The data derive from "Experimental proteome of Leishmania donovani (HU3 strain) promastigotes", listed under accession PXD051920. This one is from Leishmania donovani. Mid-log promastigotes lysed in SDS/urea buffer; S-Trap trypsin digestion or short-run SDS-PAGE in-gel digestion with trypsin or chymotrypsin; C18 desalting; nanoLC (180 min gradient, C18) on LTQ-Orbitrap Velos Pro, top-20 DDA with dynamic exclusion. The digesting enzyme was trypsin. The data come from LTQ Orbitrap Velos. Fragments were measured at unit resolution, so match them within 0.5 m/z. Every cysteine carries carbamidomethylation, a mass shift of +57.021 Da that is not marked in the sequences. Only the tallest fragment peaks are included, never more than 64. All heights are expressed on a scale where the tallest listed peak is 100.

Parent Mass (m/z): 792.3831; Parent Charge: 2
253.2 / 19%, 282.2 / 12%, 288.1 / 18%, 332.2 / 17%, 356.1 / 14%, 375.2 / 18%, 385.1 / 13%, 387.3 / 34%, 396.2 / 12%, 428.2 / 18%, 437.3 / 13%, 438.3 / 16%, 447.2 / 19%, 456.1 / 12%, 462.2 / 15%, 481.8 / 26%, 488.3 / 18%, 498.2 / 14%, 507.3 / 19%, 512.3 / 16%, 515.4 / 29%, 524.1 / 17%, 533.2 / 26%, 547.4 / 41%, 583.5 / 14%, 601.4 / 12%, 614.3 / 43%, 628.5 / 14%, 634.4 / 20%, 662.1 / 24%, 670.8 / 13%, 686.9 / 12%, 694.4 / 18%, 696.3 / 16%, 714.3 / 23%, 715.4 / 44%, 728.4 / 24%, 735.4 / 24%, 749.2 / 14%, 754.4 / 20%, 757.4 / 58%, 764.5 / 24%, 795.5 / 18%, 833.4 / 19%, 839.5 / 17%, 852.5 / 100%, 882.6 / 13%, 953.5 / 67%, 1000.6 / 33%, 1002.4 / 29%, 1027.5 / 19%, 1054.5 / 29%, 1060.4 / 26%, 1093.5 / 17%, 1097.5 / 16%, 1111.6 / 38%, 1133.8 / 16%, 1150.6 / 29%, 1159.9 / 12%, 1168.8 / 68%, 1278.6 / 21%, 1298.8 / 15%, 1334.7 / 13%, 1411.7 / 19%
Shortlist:
1) ANTEGGTTGTFCVIR: 0.99
PTMs: only the fixed ones
Matched intensity: 38%
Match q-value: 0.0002
Neutral mass: 1582.752 Da
Order taken from the database: A1-E4, I14-R15
Peak identities: y2 288.1; y3 387.3; y4 547.4; y5 694.4; y6 795.5; y7 852.5; y8 953.5; y9 1054.5; y10 1111.6; y11 1168.8; y11-H2O 1150.6; b5-NH3 456.1; b6-H2O 512.3; b7-NH3 614.3; b8-H2O 714.3; b13-H2O 1278.6